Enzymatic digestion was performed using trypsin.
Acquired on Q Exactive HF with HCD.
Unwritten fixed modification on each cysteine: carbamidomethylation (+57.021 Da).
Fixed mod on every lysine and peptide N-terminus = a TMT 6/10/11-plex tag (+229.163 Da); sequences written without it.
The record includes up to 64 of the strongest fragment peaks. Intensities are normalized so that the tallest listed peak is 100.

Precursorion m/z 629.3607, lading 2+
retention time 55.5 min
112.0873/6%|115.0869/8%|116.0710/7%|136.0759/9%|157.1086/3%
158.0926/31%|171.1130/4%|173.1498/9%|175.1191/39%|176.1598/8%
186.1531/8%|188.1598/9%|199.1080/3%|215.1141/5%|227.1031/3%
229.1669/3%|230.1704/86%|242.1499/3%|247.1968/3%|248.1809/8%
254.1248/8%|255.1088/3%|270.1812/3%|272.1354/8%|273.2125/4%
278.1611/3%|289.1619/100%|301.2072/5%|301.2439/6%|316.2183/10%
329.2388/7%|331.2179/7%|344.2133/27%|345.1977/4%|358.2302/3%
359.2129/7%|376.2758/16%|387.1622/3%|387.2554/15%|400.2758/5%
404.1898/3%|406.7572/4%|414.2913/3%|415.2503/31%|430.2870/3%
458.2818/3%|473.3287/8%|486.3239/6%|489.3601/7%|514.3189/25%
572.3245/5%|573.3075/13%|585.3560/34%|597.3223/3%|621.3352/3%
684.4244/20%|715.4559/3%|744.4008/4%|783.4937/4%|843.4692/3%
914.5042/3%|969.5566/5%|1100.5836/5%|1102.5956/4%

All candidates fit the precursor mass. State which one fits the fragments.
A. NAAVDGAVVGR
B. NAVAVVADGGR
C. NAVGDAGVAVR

NAVAVVADGGR (B). The counts of b and y ions that match are 6 for A, 13 for B and 7 for C.

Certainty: confident, 99%
Explained peaks: y1 at 175.1191, y3 at 289.1619, y4 at 404.1898, y8 at 744.4008, y9 at 843.4692, y10 at 914.5042, b1 at 344.2133, b2 at 415.2503, b3 at 514.3189, b4 at 585.3560, b5 at 684.4244, b6 at 783.4937, b8 at 969.5566, y1-H2O at 157.1086, y1-NH3 at 158.0926, y2-NH3 at 215.1141, y3-NH3 at 272.1354, y4-NH3 at 387.1622, a1 at 316.2183, a2 at 387.2554, a3 at 486.3239, internal AV at 171.1130, internal AVA at 242.1499, internal VAV at 270.1812, imm R-NH3 at 112.0873, whole tag at 230.1704